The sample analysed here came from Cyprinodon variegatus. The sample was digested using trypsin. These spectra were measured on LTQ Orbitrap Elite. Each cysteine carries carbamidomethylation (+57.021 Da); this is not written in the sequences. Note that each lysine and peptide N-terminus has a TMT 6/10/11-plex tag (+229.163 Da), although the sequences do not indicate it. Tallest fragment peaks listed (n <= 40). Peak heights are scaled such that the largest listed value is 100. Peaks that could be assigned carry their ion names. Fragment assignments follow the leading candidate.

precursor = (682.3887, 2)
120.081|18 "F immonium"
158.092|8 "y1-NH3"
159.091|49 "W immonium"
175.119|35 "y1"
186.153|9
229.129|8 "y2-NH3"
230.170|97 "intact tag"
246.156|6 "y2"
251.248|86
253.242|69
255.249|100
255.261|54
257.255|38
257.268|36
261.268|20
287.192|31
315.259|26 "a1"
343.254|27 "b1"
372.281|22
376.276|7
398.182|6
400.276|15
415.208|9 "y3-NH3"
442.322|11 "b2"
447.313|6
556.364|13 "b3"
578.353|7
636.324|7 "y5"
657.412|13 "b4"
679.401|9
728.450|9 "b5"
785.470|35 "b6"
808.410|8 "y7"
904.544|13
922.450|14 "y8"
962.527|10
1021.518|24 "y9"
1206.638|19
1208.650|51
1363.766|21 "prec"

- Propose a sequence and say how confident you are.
  1) IVNTAGFWAR - almost certain, 99%

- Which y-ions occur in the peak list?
  y1, y2, y5, y7, y8 and y9.

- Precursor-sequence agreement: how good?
  By calculation the m/z is 682.3878, which means an error of +1.3 ppm.

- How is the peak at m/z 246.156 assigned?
  m/z 246.156: y2, the last 2 residues (AR), charge 1+.

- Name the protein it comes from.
  Dimethylglycine dehydrogenase, mitochondrial (A0A3Q2CYX2), residues 249 to 258; number of other genes with the same peptide: 1.